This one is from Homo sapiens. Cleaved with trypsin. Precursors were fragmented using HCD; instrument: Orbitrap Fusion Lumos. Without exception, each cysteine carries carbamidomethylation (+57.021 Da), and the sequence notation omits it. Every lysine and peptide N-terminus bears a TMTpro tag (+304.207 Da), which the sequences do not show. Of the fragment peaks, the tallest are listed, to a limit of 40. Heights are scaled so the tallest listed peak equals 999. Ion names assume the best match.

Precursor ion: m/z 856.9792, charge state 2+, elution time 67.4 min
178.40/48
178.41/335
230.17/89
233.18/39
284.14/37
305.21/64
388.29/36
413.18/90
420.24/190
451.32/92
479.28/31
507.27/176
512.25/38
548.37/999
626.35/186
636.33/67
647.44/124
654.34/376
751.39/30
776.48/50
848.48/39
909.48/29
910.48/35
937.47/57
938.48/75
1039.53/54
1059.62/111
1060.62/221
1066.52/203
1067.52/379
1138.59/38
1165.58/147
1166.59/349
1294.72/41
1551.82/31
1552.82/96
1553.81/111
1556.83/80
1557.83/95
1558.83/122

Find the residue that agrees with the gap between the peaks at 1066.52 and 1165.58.
That is a gap of 99.06, so it matches valine (V) (residue mass 99.07).

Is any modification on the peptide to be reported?
Nope.

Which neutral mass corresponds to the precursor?
1711.944 Da [(m/z − 1.00728) × 2].

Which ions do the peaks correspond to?
y1 +K (451.32) | y2 +P (548.37) | y3 +V (647.44) | y4 +E (776.48) | y6 +PW (1059.62) | b1 +D (420.24) | b2 +S (507.27) | b3 +F (654.34) | b4 +P (751.39) | b5 +W (937.47) | b6 +E (1066.52) | b7 +V (1165.58) | b3-H2O (636.33) | a2 (479.28) | a3 (626.35) | a5 (909.48) | internal PW (284.14) | internal PWE (413.18) | internal PWEV (512.25) | cleaved tag (305.21)

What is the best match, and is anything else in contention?
DSFPWEVPK
Estimated confidence: 0.99

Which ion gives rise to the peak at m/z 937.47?
m/z 937.47 = b5; the first 5 residues (DSFPW), charge 1+.

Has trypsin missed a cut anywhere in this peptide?
It has none.